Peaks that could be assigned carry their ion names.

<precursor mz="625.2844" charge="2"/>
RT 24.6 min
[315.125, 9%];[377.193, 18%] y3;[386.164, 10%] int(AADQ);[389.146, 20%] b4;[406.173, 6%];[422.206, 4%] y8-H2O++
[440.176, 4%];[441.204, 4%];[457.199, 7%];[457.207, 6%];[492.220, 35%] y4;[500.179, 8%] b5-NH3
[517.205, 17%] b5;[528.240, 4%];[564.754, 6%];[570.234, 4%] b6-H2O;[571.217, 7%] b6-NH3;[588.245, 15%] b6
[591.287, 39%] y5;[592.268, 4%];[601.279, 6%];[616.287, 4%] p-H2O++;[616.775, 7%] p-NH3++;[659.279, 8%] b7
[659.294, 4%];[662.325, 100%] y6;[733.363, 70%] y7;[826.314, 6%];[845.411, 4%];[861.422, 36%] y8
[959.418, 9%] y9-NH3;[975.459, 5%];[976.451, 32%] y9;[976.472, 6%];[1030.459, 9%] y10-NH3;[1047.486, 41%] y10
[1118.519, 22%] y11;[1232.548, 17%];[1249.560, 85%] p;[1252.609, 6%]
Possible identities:
* MAADQAAVDAMR [0.99]
Molecular formula: C49H84N16O18S2 | Error: -3.9 ppm | Cleavages seen: 9 of 11 | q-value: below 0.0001 | Order not fixed by the main ion series: A10-R12

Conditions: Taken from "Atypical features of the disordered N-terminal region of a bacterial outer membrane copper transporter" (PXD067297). Sample: Caulobacter vibrioides NA1000. Conditions of this sample: strain: NA1000; medium: PYE. Proteolysis was carried out with trypsin. Run on timsTOF Pro.